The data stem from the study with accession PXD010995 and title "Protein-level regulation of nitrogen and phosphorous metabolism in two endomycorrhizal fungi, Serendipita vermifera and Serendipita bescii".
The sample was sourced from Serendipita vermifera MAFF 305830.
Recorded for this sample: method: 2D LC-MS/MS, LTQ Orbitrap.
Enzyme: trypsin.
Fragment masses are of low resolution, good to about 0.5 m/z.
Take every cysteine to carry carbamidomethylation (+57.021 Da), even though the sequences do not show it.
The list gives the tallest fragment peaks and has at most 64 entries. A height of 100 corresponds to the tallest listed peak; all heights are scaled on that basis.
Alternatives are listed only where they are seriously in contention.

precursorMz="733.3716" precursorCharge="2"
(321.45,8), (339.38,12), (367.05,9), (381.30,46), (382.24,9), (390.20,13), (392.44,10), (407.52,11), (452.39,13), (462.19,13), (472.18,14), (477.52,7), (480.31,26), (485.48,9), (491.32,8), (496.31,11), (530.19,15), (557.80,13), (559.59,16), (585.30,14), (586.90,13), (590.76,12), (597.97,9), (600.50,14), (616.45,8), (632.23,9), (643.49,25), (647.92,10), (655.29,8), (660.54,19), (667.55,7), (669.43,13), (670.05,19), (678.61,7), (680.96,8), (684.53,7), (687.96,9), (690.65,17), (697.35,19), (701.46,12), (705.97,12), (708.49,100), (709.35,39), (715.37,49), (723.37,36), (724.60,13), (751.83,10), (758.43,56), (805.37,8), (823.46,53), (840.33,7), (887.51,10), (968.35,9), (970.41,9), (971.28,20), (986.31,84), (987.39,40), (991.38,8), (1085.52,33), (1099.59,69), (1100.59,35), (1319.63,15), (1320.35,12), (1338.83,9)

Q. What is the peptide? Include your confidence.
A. GPLVIYDPDDPHK
ID confidence: 0.99

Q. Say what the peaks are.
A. 381.30: y3, 496.31: y4, 708.49: y6, 823.46: y7, 986.31: y8, 1099.59: y9, 480.31: b5, 643.49: b6, 758.43: b7, 970.41: b9, 1085.52: b10, 1319.63: b12, 660.54: b12(2+), 805.37: y7-H2O, 339.38: a4, 452.39: a5, 382.24: y3 iso1, 709.35: y6 iso1, 987.39: y8 iso1, 1100.59: y9 iso1

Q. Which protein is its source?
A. Laccase (M408DRAFT_330970, A0A0C2WHA0), residues 143 to 155.

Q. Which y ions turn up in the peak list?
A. y3, y4, y6, y7, y8 and y9.